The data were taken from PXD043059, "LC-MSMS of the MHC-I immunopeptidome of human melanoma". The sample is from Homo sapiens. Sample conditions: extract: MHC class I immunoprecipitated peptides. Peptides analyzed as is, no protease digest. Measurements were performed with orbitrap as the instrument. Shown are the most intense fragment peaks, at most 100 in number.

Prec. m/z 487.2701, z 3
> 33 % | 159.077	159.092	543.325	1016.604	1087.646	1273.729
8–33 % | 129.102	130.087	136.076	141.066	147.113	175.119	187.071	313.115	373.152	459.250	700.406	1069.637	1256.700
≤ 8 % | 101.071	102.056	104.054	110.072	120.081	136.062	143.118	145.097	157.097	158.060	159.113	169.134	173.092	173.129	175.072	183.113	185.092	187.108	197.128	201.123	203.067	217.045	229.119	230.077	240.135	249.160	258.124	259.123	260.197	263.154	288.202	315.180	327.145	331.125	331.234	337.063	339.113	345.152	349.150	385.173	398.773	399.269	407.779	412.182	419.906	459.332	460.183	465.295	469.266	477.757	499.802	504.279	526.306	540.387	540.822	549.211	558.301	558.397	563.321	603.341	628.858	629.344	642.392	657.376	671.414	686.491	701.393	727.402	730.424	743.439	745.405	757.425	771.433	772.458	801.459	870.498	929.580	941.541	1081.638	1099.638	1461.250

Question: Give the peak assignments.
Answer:
147.113	y1
260.197	y2
331.234	y3
459.332	y4
558.397	y5
686.491	y6
407.779	y7++
929.580	y8
465.295	y8++
1016.604	y9
1087.646	y10
1273.729	y11
187.071	b2
373.152	b3
129.102	y1-H2O
130.087	y1-NH3
399.269	y7-NH3++
499.802	y9-H2O++
1069.637	y10-H2O
1256.700	y11-NH3
628.858	y11-NH3++
159.077	a2
345.152	a3
175.072	internal SD-CO
203.067	internal SD
258.124	internal AW
460.183	internal WASD
101.071	Q immonium
159.092	W immonium

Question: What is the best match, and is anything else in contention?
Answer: DAWASDQKVKALK
Conf.: confident, 99%
Could also be: none in contention
Probable second peptide in the scan: DNTVPLASR (2+, m/z 486.76): y1 175.119, b2 230.077, b3 331.125, y5 543.325, y6 642.392, y7 743.439